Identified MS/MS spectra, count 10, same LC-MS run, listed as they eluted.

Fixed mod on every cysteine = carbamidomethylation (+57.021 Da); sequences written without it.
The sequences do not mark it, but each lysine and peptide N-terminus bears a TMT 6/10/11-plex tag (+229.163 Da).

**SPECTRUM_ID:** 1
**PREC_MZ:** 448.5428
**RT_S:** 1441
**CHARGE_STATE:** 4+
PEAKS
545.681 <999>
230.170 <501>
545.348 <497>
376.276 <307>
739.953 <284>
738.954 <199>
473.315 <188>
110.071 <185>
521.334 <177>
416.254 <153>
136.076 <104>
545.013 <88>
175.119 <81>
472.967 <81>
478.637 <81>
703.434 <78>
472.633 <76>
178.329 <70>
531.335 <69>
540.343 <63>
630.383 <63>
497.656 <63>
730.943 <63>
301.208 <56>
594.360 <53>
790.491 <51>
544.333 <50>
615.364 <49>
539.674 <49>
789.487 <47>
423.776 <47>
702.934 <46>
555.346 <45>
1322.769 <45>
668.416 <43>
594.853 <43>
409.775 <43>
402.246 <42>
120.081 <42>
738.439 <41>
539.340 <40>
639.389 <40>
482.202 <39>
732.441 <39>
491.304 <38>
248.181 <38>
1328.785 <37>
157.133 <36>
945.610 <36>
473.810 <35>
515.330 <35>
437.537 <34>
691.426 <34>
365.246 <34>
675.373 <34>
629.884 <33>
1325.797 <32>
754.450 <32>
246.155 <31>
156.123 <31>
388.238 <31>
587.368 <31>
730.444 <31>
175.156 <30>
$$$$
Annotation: intact tag at 230.170, y2^2 at 246.155, b1 at 301.208, y1 at 376.276, b2 at 388.238, b4^2 at 423.776, b7^3 at 472.633, b7^3 isotope at 472.967, y4^2 at 473.315, y2 at 491.304, y7^3 at 497.656, y4 at 945.610
Match: ASTKPKDK, probable
Molecular formula: C69[13C]16H147N15[15N]4O21 | Intensity explained: 24% | Cleavages seen: 5 of 7 | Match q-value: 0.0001 | From protein: Guanine nucleotide-binding protein-like 3 (GNL3, Q9BVP2) | Precursor neutral mass: 1790.142 Da | Residues the ladder does not order: T3-K4, P5-K6

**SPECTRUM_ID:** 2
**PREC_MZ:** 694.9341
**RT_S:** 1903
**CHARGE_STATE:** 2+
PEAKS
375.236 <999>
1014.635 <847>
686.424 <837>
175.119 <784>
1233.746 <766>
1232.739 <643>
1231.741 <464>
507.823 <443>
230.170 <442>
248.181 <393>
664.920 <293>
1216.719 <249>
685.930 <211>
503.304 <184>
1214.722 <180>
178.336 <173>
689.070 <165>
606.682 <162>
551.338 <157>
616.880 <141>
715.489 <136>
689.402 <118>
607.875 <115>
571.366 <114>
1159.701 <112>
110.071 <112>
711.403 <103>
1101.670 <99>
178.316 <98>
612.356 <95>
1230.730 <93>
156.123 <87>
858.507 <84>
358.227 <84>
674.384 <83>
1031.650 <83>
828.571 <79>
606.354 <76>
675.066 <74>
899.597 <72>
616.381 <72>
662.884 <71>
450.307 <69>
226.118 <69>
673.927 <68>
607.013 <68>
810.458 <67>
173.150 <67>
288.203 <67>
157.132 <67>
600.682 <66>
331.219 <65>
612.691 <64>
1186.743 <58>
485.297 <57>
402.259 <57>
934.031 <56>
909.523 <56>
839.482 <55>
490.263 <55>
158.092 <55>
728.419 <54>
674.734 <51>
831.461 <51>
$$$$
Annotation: y1-NH3 at 158.092, y1 at 175.119, intact tag at 230.170, y2 at 288.203, b1 at 358.227, y3 at 375.236, b4^2 at 450.307, y4 at 490.263, b5^2 at 507.823, b6^2 at 551.338, b7^2 at 607.875, y6 at 674.384, p-H2O^2 at 685.930, p-NH3^2 at 686.424, b2 at 715.489, b3 at 828.571, b4 at 899.597, b5 at 1014.635, y7 at 1031.650, b6 at 1101.670
Match: QKLADSLR, secure
Molecular formula: C55[13C]8H111N15[15N]2O17 | Intensity explained: 48% | Cleavages seen: 7 of 7 | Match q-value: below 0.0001 | From protein: Spectrin alpha chain, non-erythrocytic 1 (SPTAN1, Q13813) | Precursor neutral mass: 1387.854 Da | Residues the ladder does not order: none

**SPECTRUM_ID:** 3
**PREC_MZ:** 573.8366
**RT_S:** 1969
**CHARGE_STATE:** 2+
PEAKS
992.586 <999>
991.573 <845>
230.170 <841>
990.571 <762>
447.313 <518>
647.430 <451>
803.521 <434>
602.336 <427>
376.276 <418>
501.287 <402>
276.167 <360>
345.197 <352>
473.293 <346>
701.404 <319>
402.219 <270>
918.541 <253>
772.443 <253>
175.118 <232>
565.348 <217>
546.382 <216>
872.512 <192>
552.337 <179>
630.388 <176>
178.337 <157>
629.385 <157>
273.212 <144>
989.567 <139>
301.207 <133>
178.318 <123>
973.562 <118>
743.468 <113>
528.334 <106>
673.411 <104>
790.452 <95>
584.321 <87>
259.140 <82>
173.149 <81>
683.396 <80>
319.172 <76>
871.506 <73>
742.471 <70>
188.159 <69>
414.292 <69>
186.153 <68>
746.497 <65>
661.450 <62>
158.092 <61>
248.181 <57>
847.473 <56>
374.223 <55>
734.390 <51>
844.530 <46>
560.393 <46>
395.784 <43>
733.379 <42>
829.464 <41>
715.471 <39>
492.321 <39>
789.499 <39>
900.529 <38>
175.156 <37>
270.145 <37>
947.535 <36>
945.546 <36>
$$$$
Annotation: y1-NH3 at 158.092, y1 at 175.118, intact tag at 230.170, y2-NH3 at 259.140, a1 at 273.212, y2 at 276.167, b1 at 301.207, b2 at 414.292, b3 at 528.334, b4 at 629.385, y6 at 733.379, b5 at 742.471, b6 at 871.506
Match: AINTLETR, probable
Molecular formula: C46[13C]4H88N13[15N]O16 | Intensity explained: 19% | Cleavages seen: 7 of 7 | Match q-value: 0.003 | From protein: Golgin subfamily A member 1 (GOLGA1, Q92805) | Precursor neutral mass: 1145.659 Da | Residues the ladder does not order: none
Probably co-isolated: DGVTVAK, charge 2, m/z 574.36; its peaks: y1 at 376.276, b2 at 402.219, y2 at 447.313, b3 at 501.287, y3 at 546.382, b4 at 602.336, y4 at 647.430, b5 at 701.404, y5 at 746.497, b6 at 772.443, y6 at 803.521

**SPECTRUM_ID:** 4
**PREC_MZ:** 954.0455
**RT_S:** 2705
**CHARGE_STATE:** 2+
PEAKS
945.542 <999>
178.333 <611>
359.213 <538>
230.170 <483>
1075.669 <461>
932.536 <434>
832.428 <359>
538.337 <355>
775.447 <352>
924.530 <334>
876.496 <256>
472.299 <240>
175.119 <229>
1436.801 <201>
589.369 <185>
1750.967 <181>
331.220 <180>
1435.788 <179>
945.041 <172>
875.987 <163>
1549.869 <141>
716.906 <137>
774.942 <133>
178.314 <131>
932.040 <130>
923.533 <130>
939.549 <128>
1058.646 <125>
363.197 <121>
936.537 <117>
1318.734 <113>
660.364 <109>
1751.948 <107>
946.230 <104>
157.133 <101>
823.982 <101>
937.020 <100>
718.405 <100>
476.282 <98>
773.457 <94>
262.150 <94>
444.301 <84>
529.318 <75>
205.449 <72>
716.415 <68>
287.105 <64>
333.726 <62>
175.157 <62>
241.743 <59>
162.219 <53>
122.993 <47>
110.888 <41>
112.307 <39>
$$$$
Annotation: y1 at 175.119, intact tag at 230.170, y2 at 262.150, a1 at 331.220, b1 at 359.213, y3 at 363.197, a2 at 444.301, b2 at 472.299, y4 at 476.282, b3 at 529.318, y7^2 at 538.337, y5 at 589.369, b9^2 at 716.415, y6 at 718.405, y12^2 at 774.942, b6 at 832.428, p-H2O^2 at 945.041, p-NH3^2 at 945.542, y7-NH3 at 1058.646, y7 at 1075.669, b8 at 1318.734, y11 at 1435.788, y11 isotope at 1436.801
Match: EIGTSDKEILTSR, secure
Molecular formula: C76[13C]8H145N19[15N]2O28 | Intensity explained: 56% | Cleavages seen: 10 of 12 | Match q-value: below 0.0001 | From protein: Polyribonucleotide nucleotidyltransferase 1, mitochondrial (PNPT1, Q8TCS8) | Precursor neutral mass: 1906.076 Da | Residues the ladder does not order: T4-D6

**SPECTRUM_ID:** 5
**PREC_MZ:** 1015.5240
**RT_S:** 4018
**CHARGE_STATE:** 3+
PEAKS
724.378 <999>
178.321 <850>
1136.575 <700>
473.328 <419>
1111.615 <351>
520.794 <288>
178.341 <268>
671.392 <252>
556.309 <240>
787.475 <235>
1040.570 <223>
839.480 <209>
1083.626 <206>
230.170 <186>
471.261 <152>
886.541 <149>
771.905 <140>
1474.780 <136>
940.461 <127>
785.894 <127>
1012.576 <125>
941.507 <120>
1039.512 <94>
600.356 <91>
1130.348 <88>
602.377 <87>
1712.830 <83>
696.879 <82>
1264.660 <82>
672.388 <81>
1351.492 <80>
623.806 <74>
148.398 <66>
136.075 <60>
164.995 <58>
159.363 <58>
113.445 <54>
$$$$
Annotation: intact tag at 230.170, b7^2 at 471.261, b8^2 at 520.794, b9^2 at 556.309, y11-H2O^2 at 623.806, b12-H2O^2 at 696.879, y6 at 724.378, b13^2 at 785.894, y8 at 940.461, b7 at 941.507, y9 at 1039.512, b8 at 1040.570, a9 at 1083.626, b9 at 1111.615, y10 at 1136.575, y13 at 1474.780
Match: RANNNAAVAPTTCPLQPVTDPFAFSR, probable
Molecular formula: C130[13C]4H211N38[15N]O40S | Intensity explained: 54% | Cleavages seen: 8 of 25 | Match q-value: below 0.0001 | From protein: Protein transport protein Sec16A (SEC16A, O15027) | Precursor neutral mass: 3043.550 Da | Residues the ladder does not order: R1-A7, P10-C13, P14-Q16, T19-D20, P21-R26

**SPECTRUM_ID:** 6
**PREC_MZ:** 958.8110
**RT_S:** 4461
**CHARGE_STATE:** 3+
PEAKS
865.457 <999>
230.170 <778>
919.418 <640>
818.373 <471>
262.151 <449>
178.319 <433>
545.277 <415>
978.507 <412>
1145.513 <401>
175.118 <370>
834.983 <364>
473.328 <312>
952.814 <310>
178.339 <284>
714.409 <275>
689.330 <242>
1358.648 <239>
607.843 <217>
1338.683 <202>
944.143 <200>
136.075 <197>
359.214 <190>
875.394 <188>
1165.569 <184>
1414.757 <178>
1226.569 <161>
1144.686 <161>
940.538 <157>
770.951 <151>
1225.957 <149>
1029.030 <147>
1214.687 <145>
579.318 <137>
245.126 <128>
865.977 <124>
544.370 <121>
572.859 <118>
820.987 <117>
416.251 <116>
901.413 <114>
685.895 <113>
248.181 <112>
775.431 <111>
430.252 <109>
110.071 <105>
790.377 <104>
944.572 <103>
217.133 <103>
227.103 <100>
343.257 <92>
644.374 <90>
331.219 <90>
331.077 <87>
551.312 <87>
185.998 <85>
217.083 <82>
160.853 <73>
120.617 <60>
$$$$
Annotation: y1 at 175.118, internal SE at 217.083, internal PE at 227.103, intact tag at 230.170, y2-NH3 at 245.126, y2 at 262.151, a1 at 331.219, b1 at 359.214, b2 at 430.252, b3 at 545.277, y8^2 at 607.843, b5 at 689.330, a6 at 790.377, b6 at 818.373, y13^2 at 865.457, b7-H2O at 901.413, b7 at 919.418, p-H2O^3 at 952.814, y15^2 at 978.507, y16^2 at 1029.030, b9 at 1145.513, y19^2 at 1165.569, y8 at 1214.687, y10 at 1414.757
Match: EADGSETPEPFAAEAKFFTESR, secure
Molecular formula: C122[13C]8H194N28[15N]2O43 | Intensity explained: 57% | Cleavages seen: 11 of 21 | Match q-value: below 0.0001 | From protein: Staphylococcal nuclease domain-containing protein 1 (SND1, Q7KZF4) | Precursor neutral mass: 2873.411 Da | Residues the ladder does not order: G4-S5, P8-E9, P10-A12, A13-E14, A15-E20

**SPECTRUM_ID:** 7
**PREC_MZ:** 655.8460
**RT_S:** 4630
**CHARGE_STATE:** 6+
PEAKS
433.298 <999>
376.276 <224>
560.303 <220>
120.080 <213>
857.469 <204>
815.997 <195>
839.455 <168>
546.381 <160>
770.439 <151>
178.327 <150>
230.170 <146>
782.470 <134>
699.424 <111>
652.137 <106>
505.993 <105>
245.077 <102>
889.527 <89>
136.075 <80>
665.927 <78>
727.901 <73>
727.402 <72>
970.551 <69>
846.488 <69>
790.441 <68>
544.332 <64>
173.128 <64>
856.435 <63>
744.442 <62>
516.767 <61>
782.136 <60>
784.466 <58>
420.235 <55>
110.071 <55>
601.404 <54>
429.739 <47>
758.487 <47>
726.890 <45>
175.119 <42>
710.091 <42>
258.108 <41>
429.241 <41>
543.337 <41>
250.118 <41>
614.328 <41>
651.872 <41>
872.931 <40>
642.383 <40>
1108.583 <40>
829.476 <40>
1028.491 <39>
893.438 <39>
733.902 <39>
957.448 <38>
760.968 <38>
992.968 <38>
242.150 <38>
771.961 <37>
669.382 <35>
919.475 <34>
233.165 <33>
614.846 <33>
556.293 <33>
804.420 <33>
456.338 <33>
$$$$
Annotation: imm. H at 110.071, imm. Y at 136.075, intact tag at 230.170, internal LQ at 242.150, internal DE at 245.077, internal QE at 258.108, y1 at 376.276, y2 at 433.298, y3 at 546.381, b3 at 560.303, b5 at 770.439, a6 at 829.476, b6-H2O at 839.455, b6 at 857.469, y6 at 889.527, b7 at 970.551
Match: WSGPLSLQEVDEQPQHPLHVTYAGAAVDELGK, probable
Molecular formula: C171[13C]8H275N43[15N]2O54 | Intensity explained: 48% | Cleavages seen: 8 of 31 | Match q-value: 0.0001 | From protein: Phosphatidylethanolamine-binding protein 1 (PEBP1, P30086) | Precursor neutral mass: 3929.032 Da | Residues the ladder does not order: W1-G3, P4-L5, Q8-A26, V27-E29

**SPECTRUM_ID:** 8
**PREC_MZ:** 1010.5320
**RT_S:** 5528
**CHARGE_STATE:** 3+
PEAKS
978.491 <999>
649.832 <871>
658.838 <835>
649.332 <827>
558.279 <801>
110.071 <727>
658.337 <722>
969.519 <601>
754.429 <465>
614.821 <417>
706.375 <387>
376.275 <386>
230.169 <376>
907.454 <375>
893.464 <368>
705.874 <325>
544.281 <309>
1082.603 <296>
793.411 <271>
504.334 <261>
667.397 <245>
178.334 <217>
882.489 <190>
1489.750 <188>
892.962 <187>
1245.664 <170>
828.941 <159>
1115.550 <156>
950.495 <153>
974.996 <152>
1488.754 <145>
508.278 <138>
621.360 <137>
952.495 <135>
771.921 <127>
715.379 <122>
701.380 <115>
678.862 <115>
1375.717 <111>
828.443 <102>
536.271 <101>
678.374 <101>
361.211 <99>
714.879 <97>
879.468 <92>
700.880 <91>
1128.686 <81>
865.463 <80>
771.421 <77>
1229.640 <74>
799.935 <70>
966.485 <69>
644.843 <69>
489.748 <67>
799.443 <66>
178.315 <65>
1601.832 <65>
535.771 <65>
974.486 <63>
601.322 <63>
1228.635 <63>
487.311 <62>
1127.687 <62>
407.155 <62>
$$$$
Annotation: imm. H at 110.071, intact tag at 230.169, b1 at 361.211, y1 at 376.275, internal NEY at 407.155, y2-NH3 at 487.311, y2 at 504.334, b2 at 508.278, b8^2 at 558.279, b9^2 at 614.821, b3 at 621.360, b10-H2O^2 at 649.332, b10-H2O^2 isotope at 649.832, b10^2 at 658.337, b10^2 isotope at 658.838, y3 at 667.397, b11-H2O^2 at 705.874, b11-H2O^2 isotope at 706.375, b11^2 at 714.879, b11^2 isotope at 715.379, y4 at 754.429, b12^2 at 771.421, b12^2 isotope at 771.921, b5 at 793.411, b13^2 at 828.443, b13^2 isotope at 828.941, y5-NH3 at 865.463, y5 at 882.489, b14^2 at 892.962, b14^2 isotope at 893.464, b6 at 907.454, a7 at 950.495, y6-NH3 at 952.495, y6 at 969.519, b15^2 at 974.486, b7 at 978.491, y7 at 1082.603, b8 at 1115.550, b9 at 1228.635, b9 isotope at 1229.640, y8 at 1245.664, y10 at 1488.754, y10 isotope at 1489.750, y11 at 1601.832
Match: MFLGDNAHLSIINEYLSQSYQK, secure
Molecular formula: C131[13C]8H215N31[15N]2O40S | Intensity explained: 87% | Cleavages seen: 20 of 21 | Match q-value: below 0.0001 | From protein: Ras GTPase-activating-like protein IQGAP1 (IQGAP1, P46940) | Precursor neutral mass: 3028.574 Da | Residues the ladder does not order: G4-D5

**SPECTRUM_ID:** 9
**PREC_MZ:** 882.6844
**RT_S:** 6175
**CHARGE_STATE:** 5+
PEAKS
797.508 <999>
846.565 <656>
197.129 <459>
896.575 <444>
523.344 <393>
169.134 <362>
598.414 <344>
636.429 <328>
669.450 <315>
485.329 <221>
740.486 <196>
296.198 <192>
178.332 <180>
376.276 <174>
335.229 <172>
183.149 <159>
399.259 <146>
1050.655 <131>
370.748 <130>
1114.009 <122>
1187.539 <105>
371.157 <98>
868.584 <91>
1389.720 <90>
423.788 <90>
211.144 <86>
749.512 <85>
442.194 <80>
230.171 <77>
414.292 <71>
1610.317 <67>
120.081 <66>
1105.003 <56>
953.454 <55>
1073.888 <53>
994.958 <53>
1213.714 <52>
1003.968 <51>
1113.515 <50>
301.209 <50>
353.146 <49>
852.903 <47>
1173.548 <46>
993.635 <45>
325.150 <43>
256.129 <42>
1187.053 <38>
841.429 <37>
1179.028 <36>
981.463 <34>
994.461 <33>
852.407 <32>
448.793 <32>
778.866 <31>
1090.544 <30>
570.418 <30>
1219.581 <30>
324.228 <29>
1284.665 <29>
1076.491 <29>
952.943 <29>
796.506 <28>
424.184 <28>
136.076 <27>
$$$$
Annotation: imm. F at 120.081, imm. Y at 136.076, internal VP-CO at 169.134, internal PI-CO at 183.149, internal VP at 197.129, internal PI at 211.144, intact tag at 230.171, internal PGT at 256.129, internal VPV at 296.198, b1 at 301.209, internal PII at 324.228, internal PGTD at 371.157, y1 at 376.276, b2 at 414.292, y5^2 at 423.788, internal PGTDA at 442.194, b3 at 485.329, y2 at 523.344, a4 at 570.418, b4 at 598.414, y3 at 636.429, b5 at 669.450, b6 at 740.486, y4 at 749.512, b7 at 797.508, y5 at 846.565, a8 at 868.584, b8 at 896.575, b9 at 993.635, y7 at 1050.655, y8 at 1213.714
Match: AIAIAAGVPVVPGTDAPITSLHEAHEFSNTYGFPIIFK, probable
Molecular formula: C201[13C]8H320N46[15N]2O56 | Intensity explained: 76% | Cleavages seen: 16 of 37 | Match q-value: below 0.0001 | From protein: Pyruvate carboxylase, mitochondrial (PC, P11498) | Precursor neutral mass: 4408.386 Da | Residues the ladder does not order: V10-T30, G32-F33

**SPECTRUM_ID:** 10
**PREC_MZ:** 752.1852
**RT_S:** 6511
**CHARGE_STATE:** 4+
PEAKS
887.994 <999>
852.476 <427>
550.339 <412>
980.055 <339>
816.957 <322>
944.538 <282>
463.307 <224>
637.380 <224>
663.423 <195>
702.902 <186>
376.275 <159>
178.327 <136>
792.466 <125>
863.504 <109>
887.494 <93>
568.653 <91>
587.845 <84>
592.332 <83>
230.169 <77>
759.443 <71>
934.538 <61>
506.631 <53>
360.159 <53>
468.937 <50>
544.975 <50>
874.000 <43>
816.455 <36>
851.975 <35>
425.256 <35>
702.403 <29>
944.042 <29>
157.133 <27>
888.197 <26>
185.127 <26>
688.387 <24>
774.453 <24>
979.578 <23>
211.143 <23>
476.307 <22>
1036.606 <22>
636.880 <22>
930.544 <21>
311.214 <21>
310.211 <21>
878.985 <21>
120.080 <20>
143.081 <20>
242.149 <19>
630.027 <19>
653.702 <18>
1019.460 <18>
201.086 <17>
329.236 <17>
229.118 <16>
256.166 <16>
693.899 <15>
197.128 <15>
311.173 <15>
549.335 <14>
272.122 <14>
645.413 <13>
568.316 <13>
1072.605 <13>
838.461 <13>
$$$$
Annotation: imm. F at 120.080, internal AA at 143.081, internal AL-CO at 157.133, internal AL at 185.127, internal AE at 201.086, internal EV at 229.118, intact tag at 230.169, internal AAL at 256.166, internal AAE at 272.122, b1 at 329.236, internal EVM at 360.159, y1 at 376.275, y2 at 463.307, b2 at 476.307, y3 at 550.339, b6^2 at 587.845, b7^2 at 637.380, y4-H2O at 645.413, y4 at 663.423, b4 at 688.387, b8-H2O^2 at 693.899, b8^2 at 702.902, b9^2 at 759.443, y5-H2O at 774.453, y5 at 792.466, b10^2 at 816.957, b11^2 at 852.476, y6 at 863.504, b12-H2O^2 at 878.985, b12^2 at 887.994, y7 at 934.538, b13^2 at 944.538, b14^2 at 980.055, b15^2 at 1036.606
Match: VFPDKEVMLDAALALAAEISSK, secure
Molecular formula: C128[13C]12H232N27[15N]3O39S | Intensity explained: 81% | Cleavages seen: 19 of 21 | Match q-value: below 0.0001 | From protein: Delta(3,5)-Delta(2,4)-dienoyl-CoA isomerase, mitochondrial (ECH1, Q13011) | Precursor neutral mass: 3004.712 Da | Residues the ladder does not order: P3-D4, K5-E6

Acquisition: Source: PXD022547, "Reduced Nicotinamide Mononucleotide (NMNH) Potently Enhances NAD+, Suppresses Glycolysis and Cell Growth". Sample species: Homo sapiens. Proteins extracted in 8 M urea, reduced, alkylated, trypsin digested 14 h, TMT sixplex labelled, pooled, desalted, HPLC fractionated; nano-LC-MS/MS on Orbitrap Fusion Lumos in data-dependent acquisition. Experimental condition: material: cultured cells. Proteolytic enzyme: trypsin. Instrument = Orbitrap Fusion Lumos; fragmentation = HCD.